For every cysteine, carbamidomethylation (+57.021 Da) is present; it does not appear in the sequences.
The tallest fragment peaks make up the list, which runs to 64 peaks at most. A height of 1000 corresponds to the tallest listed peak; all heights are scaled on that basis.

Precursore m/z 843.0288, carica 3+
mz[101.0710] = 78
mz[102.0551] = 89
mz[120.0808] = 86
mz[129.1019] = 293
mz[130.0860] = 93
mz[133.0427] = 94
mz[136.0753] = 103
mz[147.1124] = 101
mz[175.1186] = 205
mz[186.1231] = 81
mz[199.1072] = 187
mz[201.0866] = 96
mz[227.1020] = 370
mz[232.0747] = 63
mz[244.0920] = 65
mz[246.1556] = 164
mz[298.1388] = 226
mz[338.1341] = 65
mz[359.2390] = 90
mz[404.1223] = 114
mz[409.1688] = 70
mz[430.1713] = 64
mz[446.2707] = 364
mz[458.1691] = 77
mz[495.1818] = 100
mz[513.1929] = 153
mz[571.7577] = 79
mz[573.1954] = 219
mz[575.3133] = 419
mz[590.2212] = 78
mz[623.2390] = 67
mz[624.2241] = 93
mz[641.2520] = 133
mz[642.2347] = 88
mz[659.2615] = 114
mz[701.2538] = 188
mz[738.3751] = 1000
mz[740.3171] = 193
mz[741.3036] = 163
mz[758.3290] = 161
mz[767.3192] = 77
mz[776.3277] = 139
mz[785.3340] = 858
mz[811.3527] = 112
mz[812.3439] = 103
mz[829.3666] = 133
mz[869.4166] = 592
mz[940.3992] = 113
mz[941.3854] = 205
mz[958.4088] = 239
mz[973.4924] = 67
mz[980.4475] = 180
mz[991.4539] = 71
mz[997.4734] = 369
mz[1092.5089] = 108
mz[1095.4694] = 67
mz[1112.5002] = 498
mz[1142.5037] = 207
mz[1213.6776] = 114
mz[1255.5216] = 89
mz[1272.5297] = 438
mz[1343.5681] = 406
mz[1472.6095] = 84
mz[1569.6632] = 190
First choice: EGENTQVAEPEACDQMYESLAR
Estimated confidence: near certain, 99%
Alternatives: nothing close
Modifications: only the fixed ones | Mass error: +0.3 ppm | Explained intensity: 83% | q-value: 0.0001 | Protein match: Ubiquinol-cytochrome c reductase complex assembly factor 2 (UQCC2, Q9BRT2) | Organism: Homo sapiens | Observed mass: 2526.065 Da | Residues whose order the peaks leave open: E1-Q6
Peak labels: y1 +R (175.1186) | y2 +A (246.1556) | y3 +L (359.2390) | y4 +S (446.2707) | y5 +E (575.3133) | y6 +Y (738.3751) | y7 +M (869.4166) | y8 +Q (997.4734) | y9 +D (1112.5002) | y10 +C (1272.5297) | y11 +A (1343.5681) | y12 +E (1472.6095) | y13 +P (1569.6632) | y13^2 (785.3340) | b6 (659.2615) | b7 +V (758.3290) | b8 +A (829.3666) | b9 +E (958.4088) | y8-NH3 (980.4475) | y9-NH3 (1095.4694) | y13-H2O^2 (776.3277) | b5-H2O (513.1929) | b6-H2O (641.2520) | b6-NH3 (642.2347) | b7-H2O (740.3171) | b7-NH3 (741.3036) | b8-H2O (811.3527) | b8-NH3 (812.3439) | b9-H2O (940.3992) | b9-NH3 (941.3854) | a1 (102.0551) | internal EP-CO (199.1072) | internal AE (201.0866) | internal EP (227.1020) | internal AC (232.0747) | internal EN (244.0920) | internal AEP (298.1388) | internal CDQ (404.1223) | internal PEAC (458.1691) | internal PEACD (573.1954) | internal PEACDQ (701.2538) | Imm-Q (101.0710) | Imm-C(cam) (133.0427) | Imm-Y (136.0753)

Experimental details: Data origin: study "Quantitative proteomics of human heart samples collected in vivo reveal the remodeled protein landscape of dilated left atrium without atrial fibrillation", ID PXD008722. The sample was taken from Homo sapiens. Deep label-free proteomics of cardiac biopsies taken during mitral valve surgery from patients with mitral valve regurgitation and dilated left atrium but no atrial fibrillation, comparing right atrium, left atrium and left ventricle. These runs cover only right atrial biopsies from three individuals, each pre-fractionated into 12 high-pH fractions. Recorded for this sample: material: right atrium biopsy; clinical group: mitral valve regurgitation; fraction: 12. The protein sample was treated with trypsin for digestion. The instrument in this experiment was Q Exactive; ions were fragmented by HCD.